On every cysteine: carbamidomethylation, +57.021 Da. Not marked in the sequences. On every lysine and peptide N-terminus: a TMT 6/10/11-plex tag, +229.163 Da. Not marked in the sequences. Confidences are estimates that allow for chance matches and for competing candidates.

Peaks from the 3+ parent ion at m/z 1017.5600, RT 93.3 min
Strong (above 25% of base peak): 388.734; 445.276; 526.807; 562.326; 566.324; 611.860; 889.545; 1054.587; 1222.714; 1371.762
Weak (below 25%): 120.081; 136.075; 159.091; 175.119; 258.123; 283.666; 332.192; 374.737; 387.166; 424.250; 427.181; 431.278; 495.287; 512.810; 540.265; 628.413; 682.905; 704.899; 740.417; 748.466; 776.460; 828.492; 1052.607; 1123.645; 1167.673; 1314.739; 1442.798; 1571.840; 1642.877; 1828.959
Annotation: y1 +R = 175.12; y5 = 628.41; y7 +AE = 828.49; y9 +PE = 1054.59; y10 +L = 1167.67; y11 +F = 1314.74; y12 +G = 1371.76; y13 +A = 1442.80; y14 +E = 1571.84; y15 +A = 1642.88; y16 +W = 1828.96; b2 +GH = 424.25; b3 +A = 495.29; b4 +A = 566.32; b4^2+ = 283.67; b5^2+ +P = 332.19; b6 +I = 776.46; b6^2+ = 388.73; b7 +L = 889.55; b7^2+ = 445.28; b8 +Y = 1052.61; b8^2+ = 526.81; b9 +A = 1123.65; b9^2+ = 562.33; b10 +V = 1222.71; b10^2+ = 611.86; b11^2+ +W = 704.90; b12^2+ +A = 740.42; a6 = 748.47; internal-WA = 258.12; internal-WAE = 387.17; internal-PEAE = 427.18; internal-PEAEL = 540.27; imm. F = 120.08; imm. Y = 136.08; imm. W = 159.09
Assignment: GHAAPILYAVWAEAGFLPEAELLNLR
Estimated confidence: 0.99
Lower-ranked matches: n/a
Backbone bonds with an ion: 19 of 25; Neutral mass: 3049.658 Da

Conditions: This one is from Mus musculus. Sample conditions: strain: C57BL/6N; sex: male and female mixed in TMT set. Cleavage enzyme: trypsin. Setup: Orbitrap Exploris 240, HCD.